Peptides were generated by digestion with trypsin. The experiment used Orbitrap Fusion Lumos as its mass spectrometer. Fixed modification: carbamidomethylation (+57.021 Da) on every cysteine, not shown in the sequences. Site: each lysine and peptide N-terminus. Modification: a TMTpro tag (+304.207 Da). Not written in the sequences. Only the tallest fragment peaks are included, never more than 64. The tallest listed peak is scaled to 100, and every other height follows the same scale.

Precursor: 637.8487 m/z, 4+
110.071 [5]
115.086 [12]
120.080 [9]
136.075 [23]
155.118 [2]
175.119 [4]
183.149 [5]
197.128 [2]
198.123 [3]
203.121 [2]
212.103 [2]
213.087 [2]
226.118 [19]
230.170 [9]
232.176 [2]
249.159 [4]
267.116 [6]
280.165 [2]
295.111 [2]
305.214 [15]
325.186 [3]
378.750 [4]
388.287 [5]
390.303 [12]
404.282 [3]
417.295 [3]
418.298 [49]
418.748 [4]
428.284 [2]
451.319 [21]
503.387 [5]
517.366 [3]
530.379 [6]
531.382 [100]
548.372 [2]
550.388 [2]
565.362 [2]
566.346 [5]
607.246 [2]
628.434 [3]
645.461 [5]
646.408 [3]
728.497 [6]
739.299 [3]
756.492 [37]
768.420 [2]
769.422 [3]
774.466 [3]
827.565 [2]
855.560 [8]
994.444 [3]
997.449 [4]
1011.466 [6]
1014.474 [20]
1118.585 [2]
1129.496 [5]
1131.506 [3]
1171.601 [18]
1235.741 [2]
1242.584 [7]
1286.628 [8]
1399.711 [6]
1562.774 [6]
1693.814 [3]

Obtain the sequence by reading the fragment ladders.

Precursor m/z 637.8487 at 4+ works out to 2547.366 Da neutral mass.

y ions read from the C-terminal end; the starting point is water plus a proton (19.018):
y1 451.319: +432.301 = K(+304.21)
y2 565.362: +114.043 = N
y? 1171.601: +606.239 = a gap that this step does not resolve
y? 1286.628: +115.027 = D
y? 1399.711: +113.083 = L/I
y? 1562.774: +163.063 = Y
y? 1693.814: +131.040 = M
Beyond the last y ion, up to the whole peptide (MH+): 854.56 = a gap that this step does not resolve

b series, read from the N-terminus, beginning at a proton (1.007):
b1 418.298: +417.291 = L/I with the terminal +304.21
b2 531.382: +113.084 = L/I
b3 628.434: +97.052 = P
b4 756.492: +128.058 = Q
b5 855.560: +99.068 = V

Sequence with mass gaps: LLPQVMYLD{606.239}NK. Any L could be I.

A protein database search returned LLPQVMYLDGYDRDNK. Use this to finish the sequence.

606.239 = GYDRD (calculated 606.240)
Whole peptide: calculated 2547.365 Da, measured 2547.366.

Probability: 99%
Fragment matches: Imm-Y = 136.075, int. PQ-CO = 198.123, int. PQ = 226.118, int. MY-CO = 267.116, int. MY = 295.111, intact tag = 305.214, int. PQV = 325.186, a(1) = 390.303, b(1) = 418.298, y(4)(2+) = 418.748, y(1) = 451.319, a(2) = 503.387, b(2) = 531.382, y(2) = 565.362, b(3) = 628.434, a(4) = 728.497, b(4) = 756.492, a(5) = 827.565, b(5) = 855.560, y(7) = 1171.601, y(8) = 1286.628, y(9) = 1399.711, y(10) = 1562.774, y(11) = 1693.814